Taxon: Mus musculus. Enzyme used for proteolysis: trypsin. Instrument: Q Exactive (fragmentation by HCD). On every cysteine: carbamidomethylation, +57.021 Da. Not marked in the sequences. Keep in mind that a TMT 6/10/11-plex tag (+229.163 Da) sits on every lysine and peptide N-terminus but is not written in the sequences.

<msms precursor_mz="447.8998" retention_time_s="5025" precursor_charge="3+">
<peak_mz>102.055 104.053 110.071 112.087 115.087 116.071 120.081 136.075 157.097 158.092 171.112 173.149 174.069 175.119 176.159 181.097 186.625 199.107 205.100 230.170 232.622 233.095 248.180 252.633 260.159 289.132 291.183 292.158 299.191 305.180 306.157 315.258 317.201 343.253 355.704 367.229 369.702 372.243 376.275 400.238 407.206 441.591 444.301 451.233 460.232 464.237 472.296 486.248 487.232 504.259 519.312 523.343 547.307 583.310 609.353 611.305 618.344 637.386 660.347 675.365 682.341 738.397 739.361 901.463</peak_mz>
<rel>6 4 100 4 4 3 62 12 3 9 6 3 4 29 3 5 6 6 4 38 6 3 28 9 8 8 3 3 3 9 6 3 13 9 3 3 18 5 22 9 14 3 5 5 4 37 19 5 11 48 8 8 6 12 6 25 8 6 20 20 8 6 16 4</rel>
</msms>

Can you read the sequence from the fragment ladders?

Precursor: m/z 447.8998; charge: 3+; neutral mass: 1340.678 Da.

y series, read from the C-terminus, beginning at water plus a proton (19.018):
y1 175.119: +156.101 = R
y2 306.157: +131.038 = M
y3 407.206: +101.049 = T
y4 504.259: +97.053 = P
y 660.347: +156.088 = a mass that would fit R, or G + V
MH+ exceeds the last y ion by 681.34, corresponding to a gap that this step does not resolve

b ions read from the N-terminal end; the starting point is a proton (1.007):
b1 317.201: +316.194 = S with the terminal +229.16
b2 464.237: +147.036 = M(+15.99)
b3 611.305: +147.068 = F
b4 682.341: +71.036 = A
b5 739.361: +57.020 = G

Across the two ladders, b 739.361 to the complement of y 504.259: 99.07 = V

With a calculated mass of 1340.678 Da, SM[Oxidation]FAGVPTMR is the matched peptide.

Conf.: 99%
Fragment annotation: y1 175.119 | y2 306.157 | y3 407.206 | y4 504.259 | y4^2 252.633 | y6 660.347 | b1 317.201 | b2 464.237 | b3 611.305 | b4 682.341 | b5 739.361 | y1-NH3 158.092 | y2-NH3 289.132 | y4-H2O 486.248 | y4-NH3 487.232 | b2-CH4SO 400.238 | b3-CH4SO 547.307 | b4-CH4SO 618.344 | b5-CH4SO 675.365 | a3 583.310 | int(GV) 157.097 | int(PT-CO) 171.112 | int(PT-H2O) 181.097 | int(PT) 199.107 | int(TM-CO) 205.100 | int(TM) 233.095 | M immonium 104.053 | R-NH3 immonium 112.087 | F immonium 120.081 | cleaved tag 230.170